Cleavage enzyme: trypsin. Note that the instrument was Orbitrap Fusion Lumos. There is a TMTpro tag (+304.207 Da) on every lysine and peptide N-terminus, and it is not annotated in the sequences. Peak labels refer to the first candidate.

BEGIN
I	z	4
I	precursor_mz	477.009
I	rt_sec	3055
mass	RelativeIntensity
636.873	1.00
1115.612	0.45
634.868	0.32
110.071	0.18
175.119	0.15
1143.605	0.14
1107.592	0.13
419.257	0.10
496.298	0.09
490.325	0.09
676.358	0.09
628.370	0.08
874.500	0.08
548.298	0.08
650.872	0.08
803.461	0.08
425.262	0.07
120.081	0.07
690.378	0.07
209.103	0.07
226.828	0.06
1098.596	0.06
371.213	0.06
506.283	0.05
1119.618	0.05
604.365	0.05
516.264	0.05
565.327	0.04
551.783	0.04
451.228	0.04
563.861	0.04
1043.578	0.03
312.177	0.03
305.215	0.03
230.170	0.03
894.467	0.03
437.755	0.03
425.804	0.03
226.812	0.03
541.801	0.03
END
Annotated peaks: 175.119 y1 +R, 312.177 y2 +H, 425.262 y3 +L, 496.298 y4 +A, 690.378 y6 +GH, 803.461 y7 +L, 874.500 y8 +A, 437.755 y8(2+), 506.283 y9(2+) +H, 541.801 y10(2+) +A, 419.257 b1 +N, 548.298 b2 +E, 676.358 b3 +Q, 894.467 b5 +FA, 516.264 b6(2+) +H, 551.783 b7(2+) +A, 110.071 H immonium, 120.081 F immonium, 305.215 intact tag
Interpretation: NEQFAHALGHALHR
Probability: 0.99
PTMs: only the fixed ones
Matched intensity: 32%
Measured neutral mass: 1904.007 Da
Order taken from the database: G9-H10